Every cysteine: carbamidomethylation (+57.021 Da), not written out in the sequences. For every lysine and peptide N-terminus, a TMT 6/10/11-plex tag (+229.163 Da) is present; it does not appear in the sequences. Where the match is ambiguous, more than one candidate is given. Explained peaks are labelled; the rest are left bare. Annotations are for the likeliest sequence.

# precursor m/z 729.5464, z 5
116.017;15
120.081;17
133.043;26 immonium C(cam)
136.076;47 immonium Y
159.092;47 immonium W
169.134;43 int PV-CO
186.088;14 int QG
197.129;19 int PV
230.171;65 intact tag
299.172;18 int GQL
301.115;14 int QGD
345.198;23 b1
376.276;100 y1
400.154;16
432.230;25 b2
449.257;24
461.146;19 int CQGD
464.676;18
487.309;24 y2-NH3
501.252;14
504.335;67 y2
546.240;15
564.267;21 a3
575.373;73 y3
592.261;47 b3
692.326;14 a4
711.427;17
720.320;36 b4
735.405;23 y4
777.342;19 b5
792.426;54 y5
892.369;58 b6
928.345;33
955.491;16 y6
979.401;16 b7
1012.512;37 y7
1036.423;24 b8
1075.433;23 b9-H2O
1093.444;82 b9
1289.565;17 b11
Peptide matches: {"DSCQGDSGGPVVCN[Deamidated]GQLQGIVSWGYGCAQK": 0.80}
Observed mass: 3642.696 Da

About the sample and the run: Sample from Mus musculus. The sample: strain: C57BL/6J; material: pancreatic islets.